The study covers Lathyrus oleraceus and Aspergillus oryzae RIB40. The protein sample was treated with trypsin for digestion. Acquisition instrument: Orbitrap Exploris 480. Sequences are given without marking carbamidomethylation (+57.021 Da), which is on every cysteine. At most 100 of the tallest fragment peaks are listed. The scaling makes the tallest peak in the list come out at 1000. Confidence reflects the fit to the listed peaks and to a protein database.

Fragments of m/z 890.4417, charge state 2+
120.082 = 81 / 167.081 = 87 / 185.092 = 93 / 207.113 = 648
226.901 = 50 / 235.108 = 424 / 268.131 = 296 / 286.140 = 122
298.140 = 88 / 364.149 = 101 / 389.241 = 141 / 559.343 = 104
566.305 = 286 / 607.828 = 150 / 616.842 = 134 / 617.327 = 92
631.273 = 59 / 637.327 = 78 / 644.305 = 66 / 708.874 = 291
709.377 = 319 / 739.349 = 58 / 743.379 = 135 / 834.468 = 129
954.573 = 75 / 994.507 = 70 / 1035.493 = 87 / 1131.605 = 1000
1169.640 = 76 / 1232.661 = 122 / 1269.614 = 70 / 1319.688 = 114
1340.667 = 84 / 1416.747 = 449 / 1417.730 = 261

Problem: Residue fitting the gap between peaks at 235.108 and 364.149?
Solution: They sit 129.041 apart, and that matches glutamate (E) (residue mass 129.043).

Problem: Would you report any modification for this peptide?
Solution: No.

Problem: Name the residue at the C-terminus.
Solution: K = lysine.

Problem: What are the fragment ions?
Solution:
m/z 389.241: y3 +LEK
m/z 559.343: y5 +AV
m/z 834.468: y7 +FQ
m/z 1131.605: y10 +PAE
m/z 566.305: y10++
m/z 1232.661: y11 +T
m/z 616.842: y11++
m/z 1319.688: y12 +S
m/z 1416.747: y13 +P
m/z 708.874: y13++
m/z 235.108: b2 +SF
m/z 364.149: b3 +E
m/z 607.828: y11-H2O++
m/z 631.273: b6-H2O
m/z 207.113: a2
m/z 167.081: int. PS-H2O
m/z 185.092: int. PS
m/z 268.131: int. PST-H2O
m/z 286.140: int. PST
m/z 298.140: int. PAE
m/z 644.305: int. PAEFQA
m/z 120.082: F immonium
m/z 709.377: y13++ 13C

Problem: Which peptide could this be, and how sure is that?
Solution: SFEPSTPAEFQAVLEK
Confidence in the match: confident, 99%

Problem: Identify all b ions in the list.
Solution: b2 and b3.

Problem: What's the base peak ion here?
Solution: m/z 1131.605 is identified as y10, representing the last 10 residues (PAEFQAVLEK), charge 1+.

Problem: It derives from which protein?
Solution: DNA, SC111 (AO090701000579, Q2U842, Aspergillus oryzae), residues 376 to 391.

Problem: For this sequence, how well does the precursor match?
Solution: -2.2 ppm, based on a calculated m/z of 890.4436.